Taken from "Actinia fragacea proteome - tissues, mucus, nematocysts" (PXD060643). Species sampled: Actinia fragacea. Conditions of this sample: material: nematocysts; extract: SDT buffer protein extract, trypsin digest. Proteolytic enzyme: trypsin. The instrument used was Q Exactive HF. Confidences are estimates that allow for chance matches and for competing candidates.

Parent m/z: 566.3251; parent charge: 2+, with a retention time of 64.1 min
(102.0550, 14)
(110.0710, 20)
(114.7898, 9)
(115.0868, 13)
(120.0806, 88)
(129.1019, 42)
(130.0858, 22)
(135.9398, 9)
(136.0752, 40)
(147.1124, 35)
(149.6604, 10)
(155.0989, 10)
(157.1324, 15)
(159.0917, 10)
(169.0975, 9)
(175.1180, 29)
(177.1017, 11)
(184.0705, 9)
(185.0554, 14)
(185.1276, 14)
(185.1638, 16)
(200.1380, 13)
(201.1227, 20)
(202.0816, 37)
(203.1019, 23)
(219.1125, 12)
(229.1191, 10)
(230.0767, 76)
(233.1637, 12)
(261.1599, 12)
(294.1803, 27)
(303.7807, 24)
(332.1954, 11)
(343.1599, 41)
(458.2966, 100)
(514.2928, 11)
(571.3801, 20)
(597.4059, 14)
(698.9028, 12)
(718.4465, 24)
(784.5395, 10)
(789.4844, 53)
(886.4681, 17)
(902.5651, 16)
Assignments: 120.0806 = imm F, 129.1019 = y1-H2O, 130.0858 = y1-NH3, 147.1124 = y1, 157.1324 = IA-CO internal, 185.1276 = IA internal, 201.1227 = DI-CO internal, 202.0816 = a2, 219.1125 = AF internal, 229.1191 = DI internal, 230.0767 = b2, 233.1637 = FL-CO internal, 261.1599 = FL internal, 332.1954 = IAF internal, 343.1599 = b3, 458.2966 = y4, 571.3801 = y5, 718.4465 = y6, 789.4844 = y7, 902.5651 = y8
Assignment: NDIAFLPTLK
Confidence: confident
Alternatives: none
Monoisotopic mass: 1130.6336 Da | Mass error: +1.8 ppm | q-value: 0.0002 | From protein: Thioredoxin domain-containing protein 5 homolog (LOC116299416, A0A6P8ID50) | Neutral mass: 1130.636 Da